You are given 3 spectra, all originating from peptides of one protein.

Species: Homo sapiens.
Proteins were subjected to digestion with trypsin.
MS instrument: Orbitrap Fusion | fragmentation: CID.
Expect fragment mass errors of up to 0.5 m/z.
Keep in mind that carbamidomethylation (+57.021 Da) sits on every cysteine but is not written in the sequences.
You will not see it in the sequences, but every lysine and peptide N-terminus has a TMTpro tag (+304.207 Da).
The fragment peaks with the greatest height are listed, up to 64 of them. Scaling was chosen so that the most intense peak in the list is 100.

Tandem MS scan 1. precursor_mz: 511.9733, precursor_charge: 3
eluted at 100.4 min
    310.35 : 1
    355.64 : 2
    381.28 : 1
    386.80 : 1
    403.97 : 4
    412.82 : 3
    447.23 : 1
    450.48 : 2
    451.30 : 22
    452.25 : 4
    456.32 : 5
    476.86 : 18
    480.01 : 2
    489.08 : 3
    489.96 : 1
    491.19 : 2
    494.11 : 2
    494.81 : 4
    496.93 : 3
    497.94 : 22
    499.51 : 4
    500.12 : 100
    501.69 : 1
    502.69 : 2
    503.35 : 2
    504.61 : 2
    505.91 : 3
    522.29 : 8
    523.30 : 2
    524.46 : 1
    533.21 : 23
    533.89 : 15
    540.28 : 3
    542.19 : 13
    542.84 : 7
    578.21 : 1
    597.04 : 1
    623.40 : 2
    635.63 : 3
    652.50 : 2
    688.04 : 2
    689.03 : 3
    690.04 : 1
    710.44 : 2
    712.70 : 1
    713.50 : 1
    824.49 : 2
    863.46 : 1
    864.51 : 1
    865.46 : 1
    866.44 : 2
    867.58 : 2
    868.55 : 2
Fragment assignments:
451.30	y(1) +K
522.29	y(2) +A
710.44	y(4) +ST
412.82	b(5)++
456.32	b(6)++ +S
497.94	b(7)-H2O++
542.19	b(8)++ or y(8)++
Candidate: FVSSVSTAK 0.98

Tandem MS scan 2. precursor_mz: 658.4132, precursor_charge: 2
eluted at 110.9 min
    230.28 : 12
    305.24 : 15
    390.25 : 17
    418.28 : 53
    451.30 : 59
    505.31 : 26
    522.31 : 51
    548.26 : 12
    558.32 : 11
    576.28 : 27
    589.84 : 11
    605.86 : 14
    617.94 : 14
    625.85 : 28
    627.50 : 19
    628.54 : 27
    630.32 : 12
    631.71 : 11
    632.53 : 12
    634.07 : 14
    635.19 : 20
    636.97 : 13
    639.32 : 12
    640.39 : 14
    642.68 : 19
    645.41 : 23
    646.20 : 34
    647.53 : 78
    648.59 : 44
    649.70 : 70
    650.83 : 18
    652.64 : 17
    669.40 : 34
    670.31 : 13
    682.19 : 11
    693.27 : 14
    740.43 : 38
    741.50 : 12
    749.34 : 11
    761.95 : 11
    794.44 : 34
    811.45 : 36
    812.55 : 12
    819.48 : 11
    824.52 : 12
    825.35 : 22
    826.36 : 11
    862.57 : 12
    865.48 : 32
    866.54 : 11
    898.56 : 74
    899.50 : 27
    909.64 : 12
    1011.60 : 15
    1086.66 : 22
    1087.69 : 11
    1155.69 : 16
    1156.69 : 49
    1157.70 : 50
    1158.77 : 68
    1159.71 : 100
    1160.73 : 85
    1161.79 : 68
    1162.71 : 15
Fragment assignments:
451.30	y(1) +K
522.31	y(2) +A
669.40	y(3) +F
740.43	y(4) +A
811.45	y(5) +A
898.56	y(6) +S
418.28	b(1) +L
505.31	b(2) +S
576.28	b(3) +A
647.53	b(4) +A
794.44	b(5) +F
865.48	b(6) +A
558.32	b(3)-H2O
390.25	a(1)
548.26	a(3)
649.70	parent-H2O++
670.31	y(3) M+1
741.50	y(4) M+1
812.55	y(5) M+1
866.54	b(6) M+1
899.50	y(6) M+1
Candidate: LSAAFAK 0.99

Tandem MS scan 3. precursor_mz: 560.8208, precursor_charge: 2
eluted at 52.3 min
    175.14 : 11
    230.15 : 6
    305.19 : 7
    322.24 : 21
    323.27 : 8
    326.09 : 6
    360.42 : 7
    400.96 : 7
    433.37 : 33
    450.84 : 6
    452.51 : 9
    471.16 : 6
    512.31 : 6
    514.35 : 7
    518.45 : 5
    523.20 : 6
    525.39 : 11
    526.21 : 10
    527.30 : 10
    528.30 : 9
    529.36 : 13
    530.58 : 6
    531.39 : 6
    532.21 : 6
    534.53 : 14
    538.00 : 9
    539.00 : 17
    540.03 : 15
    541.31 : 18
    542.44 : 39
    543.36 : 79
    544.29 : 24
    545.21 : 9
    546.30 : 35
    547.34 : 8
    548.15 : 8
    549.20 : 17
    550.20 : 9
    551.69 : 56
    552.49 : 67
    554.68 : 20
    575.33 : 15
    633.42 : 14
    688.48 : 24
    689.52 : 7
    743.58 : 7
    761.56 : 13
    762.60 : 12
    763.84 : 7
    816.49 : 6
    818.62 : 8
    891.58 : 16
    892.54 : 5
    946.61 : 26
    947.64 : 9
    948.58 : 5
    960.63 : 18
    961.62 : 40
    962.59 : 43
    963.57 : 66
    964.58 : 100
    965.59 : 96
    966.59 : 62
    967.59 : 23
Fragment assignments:
175.14	y(1) +R
360.42	y(3) +GQ
575.33	y(5) +SQ
688.48	y(6) +I
433.37	b(1) +Q
546.30	b(2) +I
633.42	b(3) +S
761.56	b(4) +Q
818.62	b(5) +G
946.61	b(6) +Q
529.36	b(2)-NH3
743.58	b(4)-H2O
518.45	a(2)
551.69	parent-H2O++
547.34	b(2) M+1
689.52	y(6) M+1
947.64	b(6) M+1
Candidate: QISQGQR 0.98

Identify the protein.
CDK5 regulatory subunit-associated protein 2 (CDK5RAP2, Q96SN8).